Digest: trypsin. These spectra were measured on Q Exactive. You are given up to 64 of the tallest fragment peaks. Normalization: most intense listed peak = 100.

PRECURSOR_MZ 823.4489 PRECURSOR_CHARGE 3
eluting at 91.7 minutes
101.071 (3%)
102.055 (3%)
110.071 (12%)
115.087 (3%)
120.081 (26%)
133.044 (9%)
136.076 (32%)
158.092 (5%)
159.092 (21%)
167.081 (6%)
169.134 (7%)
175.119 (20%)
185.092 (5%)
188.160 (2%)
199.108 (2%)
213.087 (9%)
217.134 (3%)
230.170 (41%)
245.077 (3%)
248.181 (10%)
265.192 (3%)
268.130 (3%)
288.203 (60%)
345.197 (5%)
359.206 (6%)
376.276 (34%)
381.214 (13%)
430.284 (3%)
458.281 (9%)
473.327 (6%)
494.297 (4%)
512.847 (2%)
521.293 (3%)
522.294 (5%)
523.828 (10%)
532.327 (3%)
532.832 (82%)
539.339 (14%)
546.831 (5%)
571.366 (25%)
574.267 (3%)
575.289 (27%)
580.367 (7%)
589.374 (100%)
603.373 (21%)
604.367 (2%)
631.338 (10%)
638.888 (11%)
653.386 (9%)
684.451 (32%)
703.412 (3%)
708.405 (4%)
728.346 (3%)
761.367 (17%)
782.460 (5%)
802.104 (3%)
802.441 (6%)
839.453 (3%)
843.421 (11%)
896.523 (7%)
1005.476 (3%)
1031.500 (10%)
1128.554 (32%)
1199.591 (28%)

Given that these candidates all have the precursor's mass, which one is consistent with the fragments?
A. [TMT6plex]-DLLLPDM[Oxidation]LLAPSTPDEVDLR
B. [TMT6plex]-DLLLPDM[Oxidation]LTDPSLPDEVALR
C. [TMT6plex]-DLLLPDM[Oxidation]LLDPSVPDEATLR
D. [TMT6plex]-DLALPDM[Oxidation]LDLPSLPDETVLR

Choose A, [TMT6plex]-DLLLPDM[Oxidation]LLAPSTPDEVDLR.

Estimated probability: 99%
Annotation: 175.119 is y(1) | 288.203 is y(2) | 631.338 is y(5) | 843.421 is y(7) | 1031.500 is y(9) | 1128.554 is y(10) | 1199.591 is y(11) | 345.197 is b(1) | 458.281 is b(2) | 571.366 is b(3) | 684.451 is b(4) | 896.523 is b(6) | 158.092 is y(1)-NH3 | 430.284 is a(2) | 102.055 is imm. E | 230.170 is intact tag